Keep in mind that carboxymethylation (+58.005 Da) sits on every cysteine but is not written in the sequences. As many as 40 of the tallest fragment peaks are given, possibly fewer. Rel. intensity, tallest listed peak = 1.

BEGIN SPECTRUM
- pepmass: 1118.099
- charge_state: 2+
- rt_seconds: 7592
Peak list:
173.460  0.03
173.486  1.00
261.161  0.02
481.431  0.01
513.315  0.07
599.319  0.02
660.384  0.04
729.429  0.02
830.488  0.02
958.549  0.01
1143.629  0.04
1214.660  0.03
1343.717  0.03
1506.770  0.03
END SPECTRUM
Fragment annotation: 513.32 is y5, 660.38 is y6 +F, 830.49 is y8 +GI, 958.55 is y9 +Q, 1143.63 is y11 +GQ, 1214.66 is y12 +A, 1343.72 is y13 +E, 1506.77 is y14 +Y, 261.16 is b2 +LF, 729.43 is b6, 599.32 is b5-NH3
Candidate peptides: {"LFIQNLYEAGQQGIFPGLAR": "probable"}
Modifications: none
Molecular formula: C104H159N27O28
Theoretical neutral mass: 2234.1848 Da
Precursor neutral mass: 2234.183 Da
Order taken from the database: L1-F2, I3-L6, G10-Q11, G13-I14, P16-R20

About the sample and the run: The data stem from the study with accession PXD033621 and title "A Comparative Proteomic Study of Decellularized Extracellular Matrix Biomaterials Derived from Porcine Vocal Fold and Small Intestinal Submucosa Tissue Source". Sample organism: Sus scrofa. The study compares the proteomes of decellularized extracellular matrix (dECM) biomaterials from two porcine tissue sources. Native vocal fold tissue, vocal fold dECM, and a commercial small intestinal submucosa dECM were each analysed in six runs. The sample: material: vocal fold; treatment: native (not decellularized). The protein sample was treated with trypsin for digestion. Instrument: Orbitrap Fusion.